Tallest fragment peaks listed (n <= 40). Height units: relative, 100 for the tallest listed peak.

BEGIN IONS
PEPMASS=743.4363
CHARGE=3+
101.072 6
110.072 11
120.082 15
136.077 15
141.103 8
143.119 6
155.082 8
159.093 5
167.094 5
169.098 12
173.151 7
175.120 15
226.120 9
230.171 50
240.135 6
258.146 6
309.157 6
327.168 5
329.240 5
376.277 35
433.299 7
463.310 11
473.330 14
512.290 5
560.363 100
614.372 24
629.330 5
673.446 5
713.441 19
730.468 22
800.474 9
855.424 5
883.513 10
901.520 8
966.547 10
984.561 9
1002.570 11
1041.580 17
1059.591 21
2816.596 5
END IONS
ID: [TMT6plex]-VGIDVSTTGPAASIGIPSK[TMT6plex] - 0.99
Calculated mass: 2227.2829 Da
Mass error: +1.9 ppm
Taxon: Cupriavidus necator
Stretches of unproven order: G2-D4, P10-I14
Annotation: {"internal PA-CO": 141.103, "internal GP": 155.082, "internal PA": 169.098, "internal GPA": 226.120, "whole tag": 230.171, "internal PAA": 240.135, "internal SIG": 258.146, "internal TGPA": 327.168, "b1+": 329.240, "y1+": 376.277, "y2+": 463.310, "y3+": 560.363, "b4+": 614.372, "y4+": 673.446, "b5+": 713.441, "y5+": 730.468, "b6+": 800.474, "b7-H2O+": 883.513, "b7+": 901.520, "b8-H2O+": 984.561, "b8+": 1002.570, "b9-H2O+": 1041.580, "b9+": 1059.591}

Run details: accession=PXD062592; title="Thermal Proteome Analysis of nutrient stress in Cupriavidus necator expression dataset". The material is from Cupriavidus necator H16. Sample conditions: strain: H16; material: cells. Proteins were subjected to digestion with trypsin. Recorded on Q Exactive. Fragment peaks have been charge-reduced to 1+ wherever their charge could be determined.